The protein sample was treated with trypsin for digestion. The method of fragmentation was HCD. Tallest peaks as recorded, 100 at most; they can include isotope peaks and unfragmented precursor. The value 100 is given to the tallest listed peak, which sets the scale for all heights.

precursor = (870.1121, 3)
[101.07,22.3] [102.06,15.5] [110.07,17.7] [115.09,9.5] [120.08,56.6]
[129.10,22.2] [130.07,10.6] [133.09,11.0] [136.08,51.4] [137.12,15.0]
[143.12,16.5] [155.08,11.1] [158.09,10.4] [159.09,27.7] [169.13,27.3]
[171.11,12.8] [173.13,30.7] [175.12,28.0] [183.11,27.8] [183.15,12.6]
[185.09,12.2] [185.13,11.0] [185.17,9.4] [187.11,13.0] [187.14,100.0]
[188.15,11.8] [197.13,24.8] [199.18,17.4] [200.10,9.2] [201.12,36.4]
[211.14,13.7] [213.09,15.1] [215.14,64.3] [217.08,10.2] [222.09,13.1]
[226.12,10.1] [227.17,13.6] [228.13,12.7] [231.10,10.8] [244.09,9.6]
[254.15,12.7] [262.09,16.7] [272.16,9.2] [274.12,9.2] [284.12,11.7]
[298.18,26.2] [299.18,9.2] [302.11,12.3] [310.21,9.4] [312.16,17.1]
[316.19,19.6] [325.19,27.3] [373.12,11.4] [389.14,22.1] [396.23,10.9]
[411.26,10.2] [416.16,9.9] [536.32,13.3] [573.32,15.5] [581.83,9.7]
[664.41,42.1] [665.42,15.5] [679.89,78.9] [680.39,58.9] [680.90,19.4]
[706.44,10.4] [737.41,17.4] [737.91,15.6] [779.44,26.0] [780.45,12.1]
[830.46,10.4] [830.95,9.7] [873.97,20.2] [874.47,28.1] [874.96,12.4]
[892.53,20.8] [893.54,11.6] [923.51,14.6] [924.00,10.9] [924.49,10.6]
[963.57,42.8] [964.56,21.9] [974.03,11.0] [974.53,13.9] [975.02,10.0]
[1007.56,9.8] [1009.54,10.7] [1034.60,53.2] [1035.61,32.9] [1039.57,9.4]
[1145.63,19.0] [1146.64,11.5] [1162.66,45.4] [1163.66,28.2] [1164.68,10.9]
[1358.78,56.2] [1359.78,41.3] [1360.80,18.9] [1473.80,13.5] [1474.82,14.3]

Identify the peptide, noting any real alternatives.
VTENM[+15.9949]ATVSWDPVQAAIDKYVVR (secure)

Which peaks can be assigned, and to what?
y12++	679.89
y12++ 13C	680.39
y12+	1358.78
y9+	1034.60
imm. Y	136.08
y10+	1162.66
y8+	963.57
y5+	664.41
y12+ 13C	1359.78
b2+	201.12
y9+ 13C	1035.61
a2+	173.13
y10+ 13C	1163.66
y15++ 13C	874.47
y1+	175.12
b2-H2O+	183.11
imm. W	159.09
internal PV-CO	169.13
internal PVQ	325.19
y6+	779.44
internal PV	197.13
imm. Q	101.07
internal SWD	389.14
y8+ 13C	964.56
y7+	892.53
y15++	873.97
y12++ 13C2	680.90
y10-NH3+	1145.63
y13++	737.41
b3-H2O+	312.16
internal NM[+15.9949]	262.09
y13++ 13C	737.91
imm. E	102.06
y5+ 13C	665.42
y10-NH3++	573.32
internal DP	213.09
y16++	923.51
y17++ 13C	974.53
y13+	1473.80
y4+	536.32
internal VS	187.11
internal VQ	228.13
y15++ 13C2	874.96
internal WD	302.11
internal DP-CO	185.09
y6+ 13C	780.45
y7+ 13C	893.54
y10-NH3+ 13C	1146.64
internal AI	185.13
y17++	974.03
y16++ 13C	924.00
internal PVQA	396.23
internal TE	231.10
y18++	1009.54
y1-NH3+	158.09
y14++	830.46
y10++	581.83
internal EN	244.09
internal SW	274.12
internal QA	200.10

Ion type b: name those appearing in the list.
b2.